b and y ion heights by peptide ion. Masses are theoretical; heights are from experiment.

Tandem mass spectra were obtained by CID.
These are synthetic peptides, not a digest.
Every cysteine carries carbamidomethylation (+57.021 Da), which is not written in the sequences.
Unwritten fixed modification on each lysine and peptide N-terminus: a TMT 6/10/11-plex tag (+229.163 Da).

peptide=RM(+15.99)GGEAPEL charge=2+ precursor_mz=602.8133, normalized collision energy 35
261.145 20 y2
358.197 370 y3
386.271 60 b1
388.700 290 b5++
424.218 180 b6++
429.234 140 y4
472.745 170 b7++
533.307 20 b2
537.266 999 b8++
558.277 20 y5
590.328 10 b3
647.350 20 b4
776.392 130 b5
819.355 30 y8
847.429 230 b6
1073.525 10 b8

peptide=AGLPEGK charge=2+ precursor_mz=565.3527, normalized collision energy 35
301.207 80 b1
330.200 20 y4++
358.229 220 b2
376.276 80 y1
433.297 320 y2
471.313 679 b3
659.393 999 y4
697.408 190 b5
754.430 30 b6
772.477 140 y5
829.498 150 y6

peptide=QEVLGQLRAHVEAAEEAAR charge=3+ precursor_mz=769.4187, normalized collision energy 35
317.193 230 y3
358.229 211 b1
359.180 58 y7++
446.236 327 y4
473.235 96 y9++
487.271 461 b2
541.765 38 y10++
575.278 154 y5
577.283 538 y11++
586.340 403 b3
612.867 96 b9++
646.315 135 y6
655.334 135 y12++
681.396 596 b10++
699.424 365 b4
711.876 154 y13++
717.353 884 y7
730.930 250 b11++
756.445 135 b5
775.905 38 y14++
795.452 711 b12++
804.416 346 y15++
830.970 250 b13++
846.395 442 y8
860.958 403 y16++
866.489 500 b14++
884.504 250 b6
910.492 807 y17++
931.010 941 b15++
945.464 384 y9
975.014 403 y18++
995.531 999 b16++
997.588 154 b7
1031.050 403 b17++
1066.568 749 b18++
1082.522 250 y10
1153.560 327 y11
1224.726 38 b9
1361.785 19 b10

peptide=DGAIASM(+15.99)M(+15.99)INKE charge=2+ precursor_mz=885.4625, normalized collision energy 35
345.197 363 b1
402.219 57 b2
473.256 216 b3
505.318 79 y2
557.278 11 y7++
586.340 363 b4
619.361 170 y3
657.377 261 b5
732.445 57 y4
744.409 114 b6
811.936 999 b11++
891.444 34 b7
1026.516 57 y6
1038.480 23 b8
1113.548 136 y7
1151.564 68 b9
1184.585 182 y8
1265.607 68 b10
1297.669 114 y9
1368.706 23 y10
1425.728 227 y11